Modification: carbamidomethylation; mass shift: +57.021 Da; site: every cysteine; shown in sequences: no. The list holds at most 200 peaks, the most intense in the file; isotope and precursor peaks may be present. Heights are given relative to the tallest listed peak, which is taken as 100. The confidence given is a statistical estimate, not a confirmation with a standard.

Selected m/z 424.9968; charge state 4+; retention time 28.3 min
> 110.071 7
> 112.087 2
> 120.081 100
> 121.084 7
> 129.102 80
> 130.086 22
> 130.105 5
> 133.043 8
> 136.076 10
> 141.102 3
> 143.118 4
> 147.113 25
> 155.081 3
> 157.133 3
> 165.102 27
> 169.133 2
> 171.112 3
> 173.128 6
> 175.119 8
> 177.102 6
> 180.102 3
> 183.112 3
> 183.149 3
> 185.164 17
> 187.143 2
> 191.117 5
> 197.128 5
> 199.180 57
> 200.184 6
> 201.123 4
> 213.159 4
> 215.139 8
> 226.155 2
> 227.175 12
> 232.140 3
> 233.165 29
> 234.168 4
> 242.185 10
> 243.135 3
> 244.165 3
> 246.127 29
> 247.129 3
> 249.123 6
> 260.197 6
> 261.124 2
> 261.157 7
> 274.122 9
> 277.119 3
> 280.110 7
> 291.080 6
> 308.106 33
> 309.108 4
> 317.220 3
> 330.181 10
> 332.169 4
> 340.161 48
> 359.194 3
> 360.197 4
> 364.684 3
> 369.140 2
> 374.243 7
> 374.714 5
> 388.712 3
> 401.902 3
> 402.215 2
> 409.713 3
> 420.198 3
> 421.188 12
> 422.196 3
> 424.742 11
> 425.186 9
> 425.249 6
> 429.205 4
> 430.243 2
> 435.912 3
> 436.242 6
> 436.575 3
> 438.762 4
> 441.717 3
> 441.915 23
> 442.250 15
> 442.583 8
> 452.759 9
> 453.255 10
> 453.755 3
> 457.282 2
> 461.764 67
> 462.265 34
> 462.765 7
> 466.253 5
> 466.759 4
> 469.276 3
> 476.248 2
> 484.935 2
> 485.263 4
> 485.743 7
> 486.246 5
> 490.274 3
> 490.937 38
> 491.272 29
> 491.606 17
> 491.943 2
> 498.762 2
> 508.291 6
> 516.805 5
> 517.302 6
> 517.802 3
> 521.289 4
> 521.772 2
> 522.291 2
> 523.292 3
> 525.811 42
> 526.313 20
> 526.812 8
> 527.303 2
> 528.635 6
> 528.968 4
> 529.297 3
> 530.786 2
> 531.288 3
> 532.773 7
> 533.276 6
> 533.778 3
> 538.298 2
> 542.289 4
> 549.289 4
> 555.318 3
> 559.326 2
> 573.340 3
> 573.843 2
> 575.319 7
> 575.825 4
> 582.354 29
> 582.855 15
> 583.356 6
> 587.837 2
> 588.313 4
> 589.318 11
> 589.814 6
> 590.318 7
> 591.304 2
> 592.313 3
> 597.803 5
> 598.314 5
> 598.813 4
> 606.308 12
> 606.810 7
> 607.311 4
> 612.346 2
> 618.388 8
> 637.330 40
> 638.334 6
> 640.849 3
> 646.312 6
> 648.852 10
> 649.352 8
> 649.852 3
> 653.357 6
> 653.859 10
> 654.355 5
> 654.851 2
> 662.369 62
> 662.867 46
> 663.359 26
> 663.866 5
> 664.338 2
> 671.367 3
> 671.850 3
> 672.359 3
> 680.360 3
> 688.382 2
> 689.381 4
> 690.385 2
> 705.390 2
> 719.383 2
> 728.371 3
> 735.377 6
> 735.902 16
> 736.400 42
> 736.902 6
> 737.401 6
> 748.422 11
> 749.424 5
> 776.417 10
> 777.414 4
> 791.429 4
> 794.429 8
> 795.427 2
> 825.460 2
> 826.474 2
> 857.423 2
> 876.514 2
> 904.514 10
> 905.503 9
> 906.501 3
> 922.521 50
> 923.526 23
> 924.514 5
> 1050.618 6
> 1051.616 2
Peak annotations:
110.071 immonium H
112.087 immonium R-NH3
120.081 immonium F
121.084 immonium F M+1
129.102 y1-H2O
130.086 y1-NH3
130.105 y1-H2O M+1
133.043 immonium C(cam)
143.118 internal GI-CO
147.113 y1
155.081 internal PG
171.112 internal GI
199.180 a2
200.184 a2 M+1
226.155 internal KP
227.175 b2
242.185 y2-H2O
246.127 internal CI-CO
247.129 internal CI-CO M+1
260.197 y2
274.122 internal CI
280.110 internal FC-CO
308.106 internal FC
309.108 internal FC M+1
317.220 y3
374.243 b3
402.215 internal CIK
421.188 internal LFC
422.196 internal LFC M+1
441.915 b11+++
442.250 b11+++ M+1
442.583 b11+++ M+2
452.759 y9-H2O++
453.255 y9-NH3++
453.755 y9-NH3++ M+1
461.764 y9++
462.265 y9++ M+1
462.765 y9++ M+2
490.937 y13+++
491.272 y13+++ M+1
491.606 y13+++ M+2
491.943 y13+++ M+3
516.805 y10-H2O++
517.302 y10-NH3++
517.802 y10-NH3++ M+1
525.811 y10++
526.313 y10++ M+1
526.812 y10++ M+2
528.635 y14+++
528.968 y14+++ M+1
549.289 internal PGRTH
582.354 y11++
582.855 y11++ M+1
583.356 y11++ M+2
606.308 internal PGRTHG
607.311 internal PGRTHG M+1
612.346 y6
653.859 b11-NH3++
654.355 b11-NH3++ M+1
662.369 b11++
662.867 b11++ M+1
735.902 y13++
904.514 y9-H2O
905.503 y9-NH3
906.501 y9-NH3 M+1
922.521 y9
923.526 y9 M+1
1050.618 y10
1051.616 y10 M+1
Candidate: LLFCIKPGRTHGGIK
Estimated probability: 99%
Alternatives: none in contention
PTMs: only the fixed ones
Calculated mass: 1695.9607 Da
Precursor error: -1.5 ppm
Share of listed intensity explained: 60%
Neutral mass: 1695.958 Da
Residues whose order the peaks leave open: P7-R9, T10-H11

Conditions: How were the ions fragmented? By HCD. Source: synthetic peptides.